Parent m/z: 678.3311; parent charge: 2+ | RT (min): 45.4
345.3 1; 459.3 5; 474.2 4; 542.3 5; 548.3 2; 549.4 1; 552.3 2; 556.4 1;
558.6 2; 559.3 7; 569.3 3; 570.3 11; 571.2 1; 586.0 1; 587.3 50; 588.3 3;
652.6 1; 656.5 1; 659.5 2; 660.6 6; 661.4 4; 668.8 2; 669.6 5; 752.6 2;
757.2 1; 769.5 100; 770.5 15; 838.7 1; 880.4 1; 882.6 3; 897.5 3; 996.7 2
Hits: {"DEDNIPNVNGIR": 0.99}
Mods: none
Formula: C55H90N18O22
Monoisotopic mass: 1354.6477 Da
Mass error: -0.0 ppm
Explained intensity: 86%
Bonds covered: 3 of 11
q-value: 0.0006
Protein match: non-reducing end alpha-L-arabinofuranosidase (SAMN02745229_01022, A0A1M5WEP8)
Protein positions: 39-50
Protein's organism: Butyrivibrio fibrisolvens
Neutral mass: 1354.648 Da
Stretches of unproven order: D1-N4, P6-V8, N9-R12
Identified fragments:
y4	459.3
b4	474.2
a5	559.3
b5-H2O	569.3
b5-NH3	570.3
b5-NH3 13C	571.2
b5	587.3
b5 13C	588.3
precursor-H2O++	669.6
y7-NH3	752.6
y7	769.5
y7 13C	770.5
y8	882.6
b8	897.5

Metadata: Recorded for this sample: medium: YCFA medium. The digesting enzyme was trypsin. Fragmentation type: CID. Fragments were measured at unit resolution, so match them within 0.5 m/z.